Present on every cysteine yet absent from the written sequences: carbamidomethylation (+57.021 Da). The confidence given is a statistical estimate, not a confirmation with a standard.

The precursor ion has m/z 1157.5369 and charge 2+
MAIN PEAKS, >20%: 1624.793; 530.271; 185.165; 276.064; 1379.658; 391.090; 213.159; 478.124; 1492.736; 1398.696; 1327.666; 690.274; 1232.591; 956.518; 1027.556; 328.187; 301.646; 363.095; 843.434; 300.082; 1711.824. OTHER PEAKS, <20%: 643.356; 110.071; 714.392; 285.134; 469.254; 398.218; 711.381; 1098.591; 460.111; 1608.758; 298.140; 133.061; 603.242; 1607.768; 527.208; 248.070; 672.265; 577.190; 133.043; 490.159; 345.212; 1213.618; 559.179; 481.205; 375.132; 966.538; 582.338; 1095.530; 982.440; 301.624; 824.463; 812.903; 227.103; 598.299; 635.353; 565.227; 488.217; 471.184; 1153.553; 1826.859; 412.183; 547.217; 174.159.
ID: IVDCDSPEANDAALEALHFIN - 99%
Calculated mass: 2313.0583 Da
Explained intensity: 74%
Bonds covered: 16 of 20
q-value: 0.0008
Observed mass: 2313.059 Da
Cleavage: one end was not made by the enzyme
Order taken from the database: I1-V2, P7-E8, H18-I20
Annotation:
133.061 → y1
530.271 → y4
643.356 → y5
714.392 → y6
843.434 → y7
956.518 → y8
1027.556 → y9
1098.591 → y10
1213.618 → y11
1327.666 → y12
1398.696 → y13
1624.793 → y15
812.903 → y15^2+
1711.824 → y16
1826.859 → y17
213.159 → b2
328.187 → b3
488.217 → b4
603.242 → b5
690.274 → b6
1607.768 → y15-NH3
672.265 → b6-H2O
185.165 → a2
227.103 → PE internal
248.070 → DC-CO internal
276.064 → DC internal
285.134 → HF internal
298.140 → PEA internal
363.095 → CDS internal
375.132 → VDC internal
391.090 → DCD internal
398.218 → LHF internal
412.183 → PEAN internal
469.254 → ALHF internal
478.124 → DCDS internal
490.159 → VDCD internal
527.208 → PEAND internal
110.071 → immonium H
133.043 → immonium C(cam)
1608.758 → y15-NH3 iso1

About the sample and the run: This sample is of Xenopus laevis origin. Sample details: material: calvaria bone (frontoparietal); time: stage NF60 (metamorphic tadpole). Peptides were generated by digestion with trypsin. Data acquired on Q Exactive HF-X. Fragment peaks have been charge-reduced to 1+ wherever their charge could be determined.